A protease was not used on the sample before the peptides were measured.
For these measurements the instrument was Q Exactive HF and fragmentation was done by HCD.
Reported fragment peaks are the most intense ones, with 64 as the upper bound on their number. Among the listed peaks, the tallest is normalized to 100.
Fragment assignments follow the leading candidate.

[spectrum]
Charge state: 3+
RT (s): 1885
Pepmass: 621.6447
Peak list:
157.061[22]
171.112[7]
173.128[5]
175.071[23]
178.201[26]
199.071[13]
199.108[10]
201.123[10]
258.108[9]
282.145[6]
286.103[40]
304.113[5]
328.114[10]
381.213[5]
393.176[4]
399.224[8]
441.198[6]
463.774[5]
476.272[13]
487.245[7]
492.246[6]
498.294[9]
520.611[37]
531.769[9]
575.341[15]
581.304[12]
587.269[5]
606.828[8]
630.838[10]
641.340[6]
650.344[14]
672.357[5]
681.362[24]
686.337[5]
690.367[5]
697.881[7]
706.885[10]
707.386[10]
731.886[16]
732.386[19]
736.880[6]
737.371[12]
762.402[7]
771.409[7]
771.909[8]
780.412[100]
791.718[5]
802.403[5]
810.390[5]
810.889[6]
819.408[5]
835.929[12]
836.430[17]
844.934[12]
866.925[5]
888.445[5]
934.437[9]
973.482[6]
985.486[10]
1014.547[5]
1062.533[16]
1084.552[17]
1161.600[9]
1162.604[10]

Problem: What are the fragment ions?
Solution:
y4	476.272
y5 +V	575.341
y6 +D	690.367
y7 +E	819.408
y8 +D	934.437
y9 +K	1062.533
y9^2	531.769
y10 +V	1161.600
y10^2	581.304
y11^2 +V	630.838
y12^2 +T	681.362
y13^2 +T	731.886
y14^2 +P	780.412
y14^3	520.611
y15^2 +E	844.934
y16^2 +S	888.445
b2 +SS	175.071
b3 +E	304.113
y6-H2O	672.357
y14-H2O^2	771.409
y15-H2O^2	835.929
b2-H2O	157.061
b3-H2O	286.103
internal PT-CO	171.112
internal TV-CO	173.128
internal PT	199.108
internal TV	201.123
internal PTTV	399.224
internal PTTVV	498.294
y13^2 13C	732.386
y14-H2O^2 13C	771.909
y15-H2O^2 13C	836.430
y10 13C	1162.604

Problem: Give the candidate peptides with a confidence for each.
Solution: SSEPTTVVKDEDVKSLE (confidence 0.99)